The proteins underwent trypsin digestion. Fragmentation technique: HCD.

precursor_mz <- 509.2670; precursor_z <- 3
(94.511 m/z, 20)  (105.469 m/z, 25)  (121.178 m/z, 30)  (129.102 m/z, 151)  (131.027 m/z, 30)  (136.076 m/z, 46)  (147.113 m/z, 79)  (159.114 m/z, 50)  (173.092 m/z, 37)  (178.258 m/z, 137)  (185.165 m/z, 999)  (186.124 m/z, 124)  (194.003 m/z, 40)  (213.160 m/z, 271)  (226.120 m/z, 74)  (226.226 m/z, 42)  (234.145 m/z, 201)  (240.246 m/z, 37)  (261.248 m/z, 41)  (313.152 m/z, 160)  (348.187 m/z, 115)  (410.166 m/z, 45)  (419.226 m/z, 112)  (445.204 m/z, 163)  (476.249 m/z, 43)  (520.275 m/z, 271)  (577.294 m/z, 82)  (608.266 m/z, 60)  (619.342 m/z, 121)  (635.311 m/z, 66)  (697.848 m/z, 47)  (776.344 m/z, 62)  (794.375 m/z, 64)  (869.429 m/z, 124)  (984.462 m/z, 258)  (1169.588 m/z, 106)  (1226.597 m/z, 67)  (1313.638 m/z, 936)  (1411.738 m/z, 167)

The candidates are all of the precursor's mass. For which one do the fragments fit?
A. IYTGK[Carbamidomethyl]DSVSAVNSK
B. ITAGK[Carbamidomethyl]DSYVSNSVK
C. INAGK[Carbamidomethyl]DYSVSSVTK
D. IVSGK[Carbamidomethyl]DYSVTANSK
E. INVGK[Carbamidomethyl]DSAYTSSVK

D, that is, IVSGK[Carbamidomethyl]DYSVTANSK.

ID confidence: fairly confident
Interpreted peaks: 129.102 is y1-H2O+, 136.076 is Y immonium, 147.113 is y1+, 173.092 is internal-TA, 185.165 is a2+, 213.160 is b2+, 234.145 is y2+, 348.187 is y3+, 419.226 is y4+, 445.204 is internal-SGK[Carbamidomethyl]D, 520.275 is y5+, 619.342 is y6+, 697.848 is y13-H2O++, 869.429 is y8+, 984.462 is y9+, 1169.588 is y10+, 1226.597 is y11+, 1313.638 is y12+